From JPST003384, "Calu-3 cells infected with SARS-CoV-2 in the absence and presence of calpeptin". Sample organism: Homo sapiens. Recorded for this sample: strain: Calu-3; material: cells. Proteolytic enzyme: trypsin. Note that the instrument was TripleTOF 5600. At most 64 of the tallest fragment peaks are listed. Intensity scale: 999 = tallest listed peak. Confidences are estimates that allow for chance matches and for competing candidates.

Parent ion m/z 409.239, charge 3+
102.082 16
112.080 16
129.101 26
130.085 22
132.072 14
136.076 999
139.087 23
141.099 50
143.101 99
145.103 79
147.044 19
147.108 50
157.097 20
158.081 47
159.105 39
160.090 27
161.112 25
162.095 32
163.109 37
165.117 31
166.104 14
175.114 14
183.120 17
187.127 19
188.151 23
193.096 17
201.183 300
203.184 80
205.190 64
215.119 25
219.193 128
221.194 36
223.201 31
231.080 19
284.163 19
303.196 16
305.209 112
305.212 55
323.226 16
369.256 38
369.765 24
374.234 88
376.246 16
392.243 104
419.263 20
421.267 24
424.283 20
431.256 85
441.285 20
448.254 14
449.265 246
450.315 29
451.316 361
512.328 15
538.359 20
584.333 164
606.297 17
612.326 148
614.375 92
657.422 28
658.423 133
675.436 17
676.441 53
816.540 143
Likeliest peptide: [iTRAQ8plex]-GSGDPGK[iTRAQ8plex] 70%; or [iTRAQ8plex]-SGGDPGK[iTRAQ8plex] 5%
Marked peaks, taking the likeliest candidate:
| m/z | ion |
|---|---|
| 451.316 | y1 |
| 303.196 | y3 2+ |
| 449.265 | b2 |
| 431.256 | b2-H2O |
| 421.267 | a2 |
| 305.212 | intact tag |